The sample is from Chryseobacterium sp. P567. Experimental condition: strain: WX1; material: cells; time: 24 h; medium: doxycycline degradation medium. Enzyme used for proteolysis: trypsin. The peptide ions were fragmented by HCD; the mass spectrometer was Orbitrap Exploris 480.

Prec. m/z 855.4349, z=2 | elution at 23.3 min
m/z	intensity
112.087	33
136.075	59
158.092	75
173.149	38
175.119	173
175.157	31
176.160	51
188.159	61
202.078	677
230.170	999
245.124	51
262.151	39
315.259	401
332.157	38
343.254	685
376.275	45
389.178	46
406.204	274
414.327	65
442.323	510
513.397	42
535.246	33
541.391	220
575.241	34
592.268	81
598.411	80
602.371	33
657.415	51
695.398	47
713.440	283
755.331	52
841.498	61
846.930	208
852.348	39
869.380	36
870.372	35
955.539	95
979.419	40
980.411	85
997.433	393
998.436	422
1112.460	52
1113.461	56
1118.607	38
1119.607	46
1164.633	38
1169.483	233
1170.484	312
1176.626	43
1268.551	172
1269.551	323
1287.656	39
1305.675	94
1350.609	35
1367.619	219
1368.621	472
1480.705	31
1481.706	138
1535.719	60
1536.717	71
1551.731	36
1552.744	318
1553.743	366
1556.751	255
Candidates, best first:
  [+229.1629]-IVVGDQNYGEGSSR (0.99)
Modifications: a TMT 6/10/11-plex tag on the N-terminus | Chemical formula: C69[13C]4H117N20[15N]O26 | Theoretical neutral mass: 1708.8583 Da | Precursor mass error: -1.8 ppm | Explained intensity: 67% | Bonds covered: 12 of 13 | Measured neutral mass: 1708.855 Da | Specificity: one end was not made by the enzyme
Annotated peaks:
112.087	33	immonium R-NH3
136.075	59	immonium Y
158.092	75	y1-NH3+
173.149	38	unassigned
175.119	173	y1+
175.157	31	unassigned
176.160	51	unassigned
188.159	61	unassigned
202.078	677	unassigned
230.170	999	cleaved tag
245.124	51	y2-NH3+
262.151	39	y2+
315.259	401	a1+
332.157	38	y3-NH3+
343.254	685	b1+
376.275	45	unassigned
389.178	46	y4-NH3+
406.204	274	y4+
414.327	65	a2+
442.323	510	b2+
513.397	42	a3+
535.246	33	y5+
541.391	220	b3+
575.241	34	y6-NH3+
592.268	81	y6+
598.411	80	b4+
602.371	33	unassigned
657.415	51	unassigned
695.398	47	unassigned
713.440	283	b5+
755.331	52	y7+
841.498	61	b6+
846.930	208	prec-NH3++
852.348	39	y8-NH3+
869.380	36	y8+
870.372	35	unassigned
955.539	95	b7+
979.419	40	y9-H2O+
980.411	85	y9-NH3+
997.433	393	y9+
998.436	422	y9+ M+1
1112.460	52	y10+
1113.461	56	y10+ M+1
1118.607	38	b8+
1119.607	46	b8+ M+1
1164.633	38	unassigned
1169.483	233	y11+
1170.484	312	y11+ M+1
1176.626	43	unassigned
1268.551	172	y12+
1269.551	323	unassigned
1287.656	39	unassigned
1305.675	94	unassigned
1350.609	35	unassigned
1367.619	219	y13+
1368.621	472	unassigned
1480.705	31	unassigned
1481.706	138	unassigned
1535.719	60	unassigned
1536.717	71	unassigned
1551.731	36	unassigned
1552.744	318	unassigned
1553.743	366	unassigned
1556.751	255	unassigned